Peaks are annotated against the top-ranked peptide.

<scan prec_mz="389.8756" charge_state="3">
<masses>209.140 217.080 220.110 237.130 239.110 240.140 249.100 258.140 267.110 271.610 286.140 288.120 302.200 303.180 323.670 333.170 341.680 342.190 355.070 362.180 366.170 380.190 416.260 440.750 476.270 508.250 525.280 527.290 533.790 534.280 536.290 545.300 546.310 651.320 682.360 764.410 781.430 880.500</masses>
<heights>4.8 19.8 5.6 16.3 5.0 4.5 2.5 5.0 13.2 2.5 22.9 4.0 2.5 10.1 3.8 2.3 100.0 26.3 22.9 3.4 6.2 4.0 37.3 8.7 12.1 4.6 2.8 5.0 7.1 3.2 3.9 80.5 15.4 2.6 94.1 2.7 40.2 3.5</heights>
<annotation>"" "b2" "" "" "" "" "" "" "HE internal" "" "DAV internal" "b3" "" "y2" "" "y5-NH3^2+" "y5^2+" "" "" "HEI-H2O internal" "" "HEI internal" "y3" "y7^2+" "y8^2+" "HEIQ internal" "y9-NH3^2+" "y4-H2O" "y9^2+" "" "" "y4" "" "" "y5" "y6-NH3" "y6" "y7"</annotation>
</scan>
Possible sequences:
* TDAVVHEIQR, 99%
Mods: none
Molecular formula: C49H82N16O17
Monoisotopic mass: 1166.6044 Da
Mass error: +0.5 ppm
Matched intensity: 78%
From protein: Cytochrome P450 2C11 (Cyp2c11, P08683)
Location: 348-357
Measured neutral mass: 1166.605 Da
Cleavage: one end was not made by the enzyme

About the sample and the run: The biological material was derived from Rattus norvegicus. enzyme=trypsin. The peptides were measured on Q Exactive HF-X.